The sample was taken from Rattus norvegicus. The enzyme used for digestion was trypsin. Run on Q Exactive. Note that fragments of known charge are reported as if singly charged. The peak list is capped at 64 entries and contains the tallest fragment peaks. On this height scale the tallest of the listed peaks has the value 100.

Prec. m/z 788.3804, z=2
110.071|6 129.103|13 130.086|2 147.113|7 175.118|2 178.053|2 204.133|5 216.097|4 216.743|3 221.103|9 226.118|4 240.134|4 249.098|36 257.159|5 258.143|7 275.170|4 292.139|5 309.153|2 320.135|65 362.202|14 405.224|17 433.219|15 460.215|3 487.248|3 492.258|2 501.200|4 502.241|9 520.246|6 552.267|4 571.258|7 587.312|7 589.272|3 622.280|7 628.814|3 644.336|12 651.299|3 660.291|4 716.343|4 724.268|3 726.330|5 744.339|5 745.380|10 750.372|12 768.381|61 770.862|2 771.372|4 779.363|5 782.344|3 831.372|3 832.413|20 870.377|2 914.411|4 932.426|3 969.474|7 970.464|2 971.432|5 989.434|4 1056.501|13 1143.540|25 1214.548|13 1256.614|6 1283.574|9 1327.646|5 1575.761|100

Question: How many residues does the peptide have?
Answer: 15 residues.

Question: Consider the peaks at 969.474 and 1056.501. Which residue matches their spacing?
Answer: Delta = 87.027; match: serine (S) (residue mass 87.032).

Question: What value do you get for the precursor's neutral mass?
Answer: M = (m/z − 1.00728) × 2 = 1574.746 Da.

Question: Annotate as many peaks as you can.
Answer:
m/z 147.11: y1
m/z 275.17: y2
m/z 362.20: y3
m/z 587.31: y5
m/z 644.34: y6
m/z 745.38: y7
m/z 832.41: y8
m/z 969.47: y9
m/z 1056.50: y10
m/z 1143.54: y11
m/z 1256.61: y12
m/z 628.81: y12++
m/z 1327.65: y13
m/z 249.10: b2
m/z 320.14: b3
m/z 433.22: b4
m/z 520.25: b5
m/z 744.34: b7
m/z 831.37: b8
m/z 932.43: b9
m/z 989.43: b10
m/z 1214.55: b12
m/z 651.30: b13++
m/z 129.10: y1-H2O
m/z 130.09: y1-NH3
m/z 257.16: y2-H2O
m/z 258.14: y2-NH3
m/z 502.24: b5-H2O
m/z 589.27: b6-H2O
m/z 726.33: b7-H2O
m/z 914.41: b9-H2O
m/z 971.43: b10-H2O
m/z 1283.57: b13-H2O
m/z 221.10: a2
m/z 292.14: a3
m/z 405.22: a4
m/z 492.26: a5
m/z 716.34: a7
m/z 779.36: prec-H2O++
m/z 216.10: int QS
m/z 226.12: int PQ
m/z 110.07: imm(H)

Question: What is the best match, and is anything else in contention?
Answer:
* (-17.03)-QHALSSHSTGPQSQK (confidence 0.99)

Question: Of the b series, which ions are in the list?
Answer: b2, b3, b4, b5, b7, b8, b9, b10, b12 and b13.

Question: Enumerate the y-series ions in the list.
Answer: y1, y2, y3, y5, y6, y7, y8, y9, y10, y11, y12 and y13.